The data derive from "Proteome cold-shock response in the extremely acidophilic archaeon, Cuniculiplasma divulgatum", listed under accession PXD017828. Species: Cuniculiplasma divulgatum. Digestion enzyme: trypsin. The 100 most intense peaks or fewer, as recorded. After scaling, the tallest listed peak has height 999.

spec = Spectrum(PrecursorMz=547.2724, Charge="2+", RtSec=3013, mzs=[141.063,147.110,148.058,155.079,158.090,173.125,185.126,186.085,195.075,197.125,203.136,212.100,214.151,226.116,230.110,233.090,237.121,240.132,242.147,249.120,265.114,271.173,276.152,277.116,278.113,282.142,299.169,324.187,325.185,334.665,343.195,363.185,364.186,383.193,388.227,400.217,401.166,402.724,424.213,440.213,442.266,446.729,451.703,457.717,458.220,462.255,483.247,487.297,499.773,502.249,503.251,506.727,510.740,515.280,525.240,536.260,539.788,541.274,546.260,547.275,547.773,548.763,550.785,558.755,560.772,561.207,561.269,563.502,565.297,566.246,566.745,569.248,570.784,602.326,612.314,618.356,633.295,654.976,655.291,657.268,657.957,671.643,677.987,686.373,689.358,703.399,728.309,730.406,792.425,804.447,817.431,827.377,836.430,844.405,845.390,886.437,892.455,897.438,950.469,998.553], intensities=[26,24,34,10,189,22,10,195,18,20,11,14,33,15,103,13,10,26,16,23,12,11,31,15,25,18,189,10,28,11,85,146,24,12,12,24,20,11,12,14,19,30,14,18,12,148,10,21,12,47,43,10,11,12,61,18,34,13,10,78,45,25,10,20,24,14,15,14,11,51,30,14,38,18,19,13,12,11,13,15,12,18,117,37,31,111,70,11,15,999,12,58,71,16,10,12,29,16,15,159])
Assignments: -
Match: none found